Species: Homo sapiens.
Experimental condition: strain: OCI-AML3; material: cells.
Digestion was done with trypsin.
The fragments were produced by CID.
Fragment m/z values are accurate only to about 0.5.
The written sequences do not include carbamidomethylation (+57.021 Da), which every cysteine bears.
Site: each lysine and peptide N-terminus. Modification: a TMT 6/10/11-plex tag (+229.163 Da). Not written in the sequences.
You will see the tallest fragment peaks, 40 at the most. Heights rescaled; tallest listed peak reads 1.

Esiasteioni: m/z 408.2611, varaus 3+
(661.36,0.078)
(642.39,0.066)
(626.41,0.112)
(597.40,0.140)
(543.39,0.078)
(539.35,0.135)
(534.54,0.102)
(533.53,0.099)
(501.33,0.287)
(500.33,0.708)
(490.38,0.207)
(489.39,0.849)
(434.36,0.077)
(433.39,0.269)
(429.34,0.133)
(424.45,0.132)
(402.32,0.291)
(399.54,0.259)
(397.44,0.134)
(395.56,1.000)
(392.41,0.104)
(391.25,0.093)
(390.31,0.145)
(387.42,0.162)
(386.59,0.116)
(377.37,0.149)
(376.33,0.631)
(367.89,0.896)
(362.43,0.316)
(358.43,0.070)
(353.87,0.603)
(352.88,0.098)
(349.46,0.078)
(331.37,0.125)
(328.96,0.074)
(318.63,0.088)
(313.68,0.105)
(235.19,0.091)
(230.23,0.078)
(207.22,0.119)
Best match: QAAPHLK
Posterior probability: 99%
Calculated monoisotopic mass: 1221.7599 Da
Bonds covered: 6 of 6
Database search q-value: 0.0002
Source protein: Transient receptor potential cation channel subfamily V member 2 (TRPV2, Q9Y5S1)
Position in protein: 418-424
Organism: Homo sapiens
Fragment annotation: b5^2 (367.89); y2 (489.39); b3 (500.33); y1 (376.33); y4^2 (362.43); precursor-18^3 (402.32); b3 iso1 (501.33); y6^2 (433.39); y2 iso1 (490.38); y1 iso1 (377.37); b4 (597.40); b2 (429.34); b6^2 (424.45); y3 (626.41)